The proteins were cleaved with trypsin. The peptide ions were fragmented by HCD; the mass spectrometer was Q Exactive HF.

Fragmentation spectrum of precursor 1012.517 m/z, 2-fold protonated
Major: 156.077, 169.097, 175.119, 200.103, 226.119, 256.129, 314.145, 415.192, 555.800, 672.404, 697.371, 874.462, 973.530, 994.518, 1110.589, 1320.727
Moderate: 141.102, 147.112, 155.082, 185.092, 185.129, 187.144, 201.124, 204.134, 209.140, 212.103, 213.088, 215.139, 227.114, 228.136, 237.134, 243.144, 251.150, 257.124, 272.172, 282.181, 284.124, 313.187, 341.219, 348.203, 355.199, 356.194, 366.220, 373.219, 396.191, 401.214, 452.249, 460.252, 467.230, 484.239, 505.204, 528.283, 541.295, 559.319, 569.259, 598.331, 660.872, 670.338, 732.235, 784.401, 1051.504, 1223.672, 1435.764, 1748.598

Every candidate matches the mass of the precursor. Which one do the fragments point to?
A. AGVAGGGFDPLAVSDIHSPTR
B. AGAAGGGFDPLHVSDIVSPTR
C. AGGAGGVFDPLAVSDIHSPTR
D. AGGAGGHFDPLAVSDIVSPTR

B, that is, AGAAGGGFDPLHVSDIVSPTR. Matching the b and y ions to the spectrum gives 6 for A, 15 for B, 6 for C and 10 for D.

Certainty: 0.99
Identified fragments: 175.12 y1+ | 200.10 b3+ | 257.12 internal GAAG | 348.20 internal PLH | 356.19 y3-NH3+ | 373.22 y3+ | 460.25 y4+ | 555.80 y10++ | 559.32 y5+ | 660.87 y12++ | 672.40 y6+ | 874.46 y8+ | 973.53 y9+ | 1051.50 b12+ | 1110.59 y10+ | 1223.67 y11+ | 1320.73 y12+ | 1435.76 y13+